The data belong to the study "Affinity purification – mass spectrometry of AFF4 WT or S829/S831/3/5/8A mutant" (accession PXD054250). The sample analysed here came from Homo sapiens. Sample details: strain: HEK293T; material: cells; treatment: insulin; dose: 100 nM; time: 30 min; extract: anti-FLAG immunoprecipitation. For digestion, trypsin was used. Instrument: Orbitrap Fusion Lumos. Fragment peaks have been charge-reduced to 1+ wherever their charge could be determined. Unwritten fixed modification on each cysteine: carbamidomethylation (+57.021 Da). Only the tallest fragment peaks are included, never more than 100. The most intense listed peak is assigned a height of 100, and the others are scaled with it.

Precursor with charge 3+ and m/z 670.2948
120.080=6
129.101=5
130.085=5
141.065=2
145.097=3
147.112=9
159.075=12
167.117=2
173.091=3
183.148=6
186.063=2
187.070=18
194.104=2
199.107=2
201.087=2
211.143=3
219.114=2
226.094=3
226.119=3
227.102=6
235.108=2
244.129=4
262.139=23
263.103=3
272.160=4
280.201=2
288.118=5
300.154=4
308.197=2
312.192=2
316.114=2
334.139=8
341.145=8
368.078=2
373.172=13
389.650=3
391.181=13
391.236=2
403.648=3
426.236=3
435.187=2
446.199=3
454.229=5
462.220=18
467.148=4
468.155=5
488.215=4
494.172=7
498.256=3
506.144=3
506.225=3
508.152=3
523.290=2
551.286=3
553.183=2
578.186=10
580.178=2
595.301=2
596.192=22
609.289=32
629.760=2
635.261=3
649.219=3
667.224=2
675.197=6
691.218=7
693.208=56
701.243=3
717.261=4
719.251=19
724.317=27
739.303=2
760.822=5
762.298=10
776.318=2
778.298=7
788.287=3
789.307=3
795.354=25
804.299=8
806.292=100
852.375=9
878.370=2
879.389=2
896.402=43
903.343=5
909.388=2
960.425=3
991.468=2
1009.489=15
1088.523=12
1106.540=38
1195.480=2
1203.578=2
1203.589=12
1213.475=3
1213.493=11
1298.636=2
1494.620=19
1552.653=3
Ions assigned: 120.08 immonium F, 129.10 y1-18, 130.09 y1-17, 145.10 internal TA-28, 147.11 y1, 159.08 a2, 173.09 internal TA, 183.15 internal IP-28, 187.07 b2, 201.09 internal AE, 211.14 internal IP, 219.11 internal FA, 235.11 internal DF-28, 244.13 y2-18, 262.14 y2, 263.10 internal DF, 272.16 a3, 288.12 internal TAD, 300.15 b3, 308.20 internal LPP, 312.19 internal PLT, 316.11 internal AED, 334.14 internal ADF, 373.17 y3-18, 391.18 y3, 435.19 internal TADF, 462.22 y4, 498.26 internal PLTAD, 609.29 y5, 675.20 b6-18, 693.21 b6, 701.24 internal PE(+52.91)NLPP, 724.32 y6, 778.30 a7, 788.29 b7-18, 795.35 y7, 806.29 b7, 896.40 y8, 903.34 b8, 991.47 y9-18, 1009.49 y9, 1088.52 y10-18, 1106.54 y10, 1203.59 y11
Ranking:
#1 DAIPENLPPLTADFAEDK with an iron(III) ion in place of three protons (+52.911 Da) (unlocalised) [fairly confident]
Source protein: Albumin (ALB, P02769)
Organism: Bos taurus